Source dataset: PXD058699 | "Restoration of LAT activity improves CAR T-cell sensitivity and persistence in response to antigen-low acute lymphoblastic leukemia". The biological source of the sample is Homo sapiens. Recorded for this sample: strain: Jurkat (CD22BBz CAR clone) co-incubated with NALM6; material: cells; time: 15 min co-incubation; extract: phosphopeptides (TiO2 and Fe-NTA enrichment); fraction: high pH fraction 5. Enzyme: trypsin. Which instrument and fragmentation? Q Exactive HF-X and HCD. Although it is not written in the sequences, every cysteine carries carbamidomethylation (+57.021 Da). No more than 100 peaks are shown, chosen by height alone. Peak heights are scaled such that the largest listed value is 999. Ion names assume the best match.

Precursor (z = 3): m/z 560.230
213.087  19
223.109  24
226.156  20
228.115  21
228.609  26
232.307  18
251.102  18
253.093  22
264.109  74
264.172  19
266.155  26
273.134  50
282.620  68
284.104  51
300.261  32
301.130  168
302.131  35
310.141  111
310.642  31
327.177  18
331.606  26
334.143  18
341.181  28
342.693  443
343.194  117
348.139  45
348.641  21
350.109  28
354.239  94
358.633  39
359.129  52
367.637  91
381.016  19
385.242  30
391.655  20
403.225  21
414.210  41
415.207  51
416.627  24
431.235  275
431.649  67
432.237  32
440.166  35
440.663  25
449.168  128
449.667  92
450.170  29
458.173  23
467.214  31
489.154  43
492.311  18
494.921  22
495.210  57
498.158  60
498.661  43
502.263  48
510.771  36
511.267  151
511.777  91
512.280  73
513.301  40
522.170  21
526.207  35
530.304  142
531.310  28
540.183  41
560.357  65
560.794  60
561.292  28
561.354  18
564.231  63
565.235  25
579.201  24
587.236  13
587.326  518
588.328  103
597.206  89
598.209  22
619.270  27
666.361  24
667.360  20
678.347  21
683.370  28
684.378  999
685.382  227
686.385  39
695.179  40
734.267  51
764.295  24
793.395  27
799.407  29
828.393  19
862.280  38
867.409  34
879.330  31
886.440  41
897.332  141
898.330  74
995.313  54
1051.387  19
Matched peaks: y3 431.235, y4 530.304, y5 587.326, y6 684.378, y6++ 342.693, y7 799.407, y8 886.440, b2 301.130, b4 495.210, b5++ 331.606, b8 995.313, b8++ 498.158, y2-NH3 327.177, y3-NH3 414.210, y6-H2O 666.361, b5-H3PO4 564.231, b5-H3PO4++ 282.620, b6-H3PO4++ 348.139, b7-H2O 862.280, b7-H3PO4++ 391.655, b8-H3PO4 897.332, b8-H3PO4++ 449.168, b8-H2O++ 489.154, b10-H3PO4++ 526.207, a2 273.134, a4 467.214, internal DP 213.087, internal SY-CO 223.109, internal SY 251.102, internal PGVS 341.181, b2 iso1 302.131, y6++ iso1 343.194, b6-H3PO4++ iso1 348.641, y3 iso1 432.237, b8-H3PO4++ iso1 449.667, b8-H3PO4++ iso2 450.170, b8++ iso1 498.661, y4 iso1 531.310, b5-H3PO4 iso1 565.235, y5 iso1 588.328, y6-H2O iso1 667.360, y6 iso1 685.382, y6 iso2 686.385, b8-H3PO4 iso1 898.330
Best match: YHGHS(ph)MSDPGVSYR(+6) (confidence 0.99)
PTMs: phosphorylation on S5 and a heavy SILAC label on R14
Calculated mass: 1677.6702 Da
Cleavages seen: 9 of 13
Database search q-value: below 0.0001
Observed mass: 1677.668 Da
Order not fixed by the main ion series: Y1-H2, G3-H4, S12-R14